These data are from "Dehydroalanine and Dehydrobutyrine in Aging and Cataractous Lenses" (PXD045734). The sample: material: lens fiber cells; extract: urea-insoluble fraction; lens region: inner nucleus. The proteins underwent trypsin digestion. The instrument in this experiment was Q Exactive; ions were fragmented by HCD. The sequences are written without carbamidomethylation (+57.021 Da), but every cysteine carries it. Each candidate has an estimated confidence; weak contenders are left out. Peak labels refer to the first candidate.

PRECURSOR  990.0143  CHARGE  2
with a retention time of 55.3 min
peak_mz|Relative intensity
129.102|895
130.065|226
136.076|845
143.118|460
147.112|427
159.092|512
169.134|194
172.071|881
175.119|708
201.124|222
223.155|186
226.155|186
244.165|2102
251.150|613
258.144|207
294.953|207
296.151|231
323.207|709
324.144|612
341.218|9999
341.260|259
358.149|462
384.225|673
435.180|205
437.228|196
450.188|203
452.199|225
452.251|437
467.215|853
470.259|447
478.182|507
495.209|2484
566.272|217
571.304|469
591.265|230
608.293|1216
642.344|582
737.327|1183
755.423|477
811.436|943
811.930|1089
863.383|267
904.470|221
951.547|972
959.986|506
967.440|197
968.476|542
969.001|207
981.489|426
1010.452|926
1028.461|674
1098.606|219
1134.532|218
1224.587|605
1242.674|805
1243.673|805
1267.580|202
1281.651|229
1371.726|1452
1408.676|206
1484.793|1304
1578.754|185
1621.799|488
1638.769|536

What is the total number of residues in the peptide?
Residues: 17.

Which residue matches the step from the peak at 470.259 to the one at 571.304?
The step is 101.045; threonine (T) has residue mass 101.048 and matches it.

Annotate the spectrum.
147.112 y1+
244.165 y2+
341.218 y3+
470.259 y4+
571.304 y5+
642.344 y6+
755.423 y7+
951.547 y9+
1098.606 y10+
1242.674 y12+
1371.726 y13+
1484.793 y14+
811.436 y15++
904.470 y16++
172.071 b1+
358.149 b2+
495.209 b3+
608.293 b4+
737.327 b5+
1028.461 b8+
1224.587 b10+
1638.769 b14+
129.102 y1-H2O+
226.155 y2-H2O+
323.207 y3-H2O+
452.251 y4-H2O+
478.182 b3-NH3+
591.265 b4-NH3+
863.383 b7-H2O+
1010.452 b8-H2O+
467.215 a3+
981.489 parent-NH3++
223.155 int. HL-CO
251.150 int. HL
296.151 int. WH-CO
324.144 int. WH
437.228 int. WHL
566.272 int. WHLE
159.092 imm W
1243.673 y12+ iso1

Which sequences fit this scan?
(carb)-QWHLEGSFPVLATEPPK [probable, 90%]

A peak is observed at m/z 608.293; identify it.
m/z 608.293 represents b4+, namely the first 4 residues (QWHL), charge 1+.

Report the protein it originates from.
Beta-crystallin B1 (CRYBB1, P53674), residues 236 to 252.